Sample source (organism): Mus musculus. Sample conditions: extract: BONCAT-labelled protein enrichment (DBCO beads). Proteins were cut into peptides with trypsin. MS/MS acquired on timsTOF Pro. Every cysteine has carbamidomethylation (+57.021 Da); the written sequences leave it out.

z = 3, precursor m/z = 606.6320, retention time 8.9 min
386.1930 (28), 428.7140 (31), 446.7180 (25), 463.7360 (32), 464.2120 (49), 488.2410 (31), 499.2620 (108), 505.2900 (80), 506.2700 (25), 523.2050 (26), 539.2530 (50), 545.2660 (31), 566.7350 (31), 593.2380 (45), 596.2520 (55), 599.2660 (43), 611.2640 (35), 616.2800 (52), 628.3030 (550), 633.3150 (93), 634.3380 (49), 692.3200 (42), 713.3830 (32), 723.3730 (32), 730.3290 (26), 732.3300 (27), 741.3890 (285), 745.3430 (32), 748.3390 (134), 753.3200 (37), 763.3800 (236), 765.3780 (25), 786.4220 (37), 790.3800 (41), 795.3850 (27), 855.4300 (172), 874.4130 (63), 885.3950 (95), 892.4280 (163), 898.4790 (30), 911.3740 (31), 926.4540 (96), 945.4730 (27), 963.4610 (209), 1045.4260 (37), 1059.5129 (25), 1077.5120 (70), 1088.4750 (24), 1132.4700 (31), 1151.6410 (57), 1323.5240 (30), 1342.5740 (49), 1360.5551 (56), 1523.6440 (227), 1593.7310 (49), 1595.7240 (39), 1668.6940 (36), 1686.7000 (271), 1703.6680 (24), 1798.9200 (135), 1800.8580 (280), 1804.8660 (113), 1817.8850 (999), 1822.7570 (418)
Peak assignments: 446.72 [y7^2], 463.74 [b8^2], 499.26 [b4], 505.29 [y4], 539.25 [y9^2], 628.30 [b5], 634.34 [y5], 723.37 [b6-H2O], 741.39 [b6], 763.38 [y6], 765.38 [y13-H2O^2], 855.43 [b7], 874.41 [y7-H2O], 892.43 [y7], 926.45 [b8], 963.46 [y8], 1077.51 [y9], 1817.89 [p]
Top candidate: NRDLEINAEEETEKK
Confidence: 99%
Alternative assignments: -
Modified residues: none
Error: -3.4 ppm
Backbone bonds with an ion: 8 of 14
Order not fixed by the main ion series: N1-L4, T12-K15